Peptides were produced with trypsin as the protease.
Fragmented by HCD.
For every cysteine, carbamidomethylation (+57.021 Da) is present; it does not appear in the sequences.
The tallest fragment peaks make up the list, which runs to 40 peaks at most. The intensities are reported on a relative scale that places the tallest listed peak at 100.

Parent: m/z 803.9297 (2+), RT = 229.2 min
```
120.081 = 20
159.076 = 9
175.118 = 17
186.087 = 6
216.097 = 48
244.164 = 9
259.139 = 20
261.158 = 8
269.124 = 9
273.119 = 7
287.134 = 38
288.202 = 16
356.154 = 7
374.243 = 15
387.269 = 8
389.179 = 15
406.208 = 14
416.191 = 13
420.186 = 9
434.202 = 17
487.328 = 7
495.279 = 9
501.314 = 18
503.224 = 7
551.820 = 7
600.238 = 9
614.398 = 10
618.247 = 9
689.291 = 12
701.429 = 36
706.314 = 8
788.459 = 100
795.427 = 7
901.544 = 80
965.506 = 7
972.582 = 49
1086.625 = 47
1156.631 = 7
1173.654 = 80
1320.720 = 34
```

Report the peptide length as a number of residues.
Length: 16 residues.

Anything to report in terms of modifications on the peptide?
No, none to report.

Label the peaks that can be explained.
F immonium 120.081, b2 159.076, y1 175.118, int NA 186.087, b3 216.097, a4 259.139, b4-H2O 269.124, int SNA 273.119, b4 287.134, y2 288.202, y3 387.269, a5 406.208, b5-H2O 416.191, int AFSN 420.186, b5 434.202, y4 501.314, b6-H2O 503.224, y5 614.398, b7-NH3 618.247, b8-NH3 689.291, y6 701.429, b8 706.314, y7 788.459, y8 901.544, y9 972.582, y10 1086.625, y11-NH3 1156.631, y11 1173.654, y12 1320.720

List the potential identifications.
TGGAFSNALSSLNVLR (firm)

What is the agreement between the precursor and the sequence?
Calculation gives m/z 803.9310, hence an error of -1.6 ppm.

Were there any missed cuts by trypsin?
Missed sites: 0.